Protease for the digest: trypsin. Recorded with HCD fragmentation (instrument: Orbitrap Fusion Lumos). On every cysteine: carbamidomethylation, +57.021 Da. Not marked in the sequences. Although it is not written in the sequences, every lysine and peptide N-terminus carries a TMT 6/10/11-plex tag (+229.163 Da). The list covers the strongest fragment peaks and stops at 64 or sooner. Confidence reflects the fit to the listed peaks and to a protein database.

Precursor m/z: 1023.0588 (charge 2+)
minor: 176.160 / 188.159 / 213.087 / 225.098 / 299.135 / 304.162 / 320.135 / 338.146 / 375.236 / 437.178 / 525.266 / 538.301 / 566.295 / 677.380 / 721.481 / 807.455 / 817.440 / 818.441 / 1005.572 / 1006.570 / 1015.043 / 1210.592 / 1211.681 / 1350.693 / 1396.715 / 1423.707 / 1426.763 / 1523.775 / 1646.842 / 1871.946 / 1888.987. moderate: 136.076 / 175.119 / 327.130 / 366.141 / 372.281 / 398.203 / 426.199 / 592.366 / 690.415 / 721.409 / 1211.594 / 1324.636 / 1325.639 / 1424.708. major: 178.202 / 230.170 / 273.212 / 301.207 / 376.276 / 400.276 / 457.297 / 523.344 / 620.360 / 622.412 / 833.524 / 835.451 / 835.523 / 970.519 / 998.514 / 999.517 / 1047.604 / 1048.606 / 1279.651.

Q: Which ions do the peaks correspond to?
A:
* 136.076 = imm. Y
* 213.087 = internal PD
* 230.170 = intact tag
* 273.212 = a1
* 301.207 = b1
* 327.130 = internal PDN
* 372.281 = a2
* 376.276 = y1
* 400.276 = b2
* 426.199 = internal PDNV
* 457.297 = b3
* 523.344 = y2
* 525.266 = internal PDNVV
* 592.366 = a4
* 620.360 = b4
* 622.412 = y3
* 721.409 = b5
* 721.481 = y4
* 807.455 = a6
* 817.440 = b6-H2O
* 835.451 = b6
* 835.523 = y5
* 970.519 = a7
* 998.514 = b7
* 999.517 = b7 13C
* 1047.604 = y7
* 1048.606 = y7 13C
* 1210.592 = b9
* 1324.636 = b10
* 1325.639 = b10 13C
* 1423.707 = b11

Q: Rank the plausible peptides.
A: AVGYTNYPDNVVFK - confident, 99%

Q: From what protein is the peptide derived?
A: Pyruvate carboxylase, mitochondrial (Pc, Q05920), residues 648 to 661 (other genes whose proteins hold it: 1).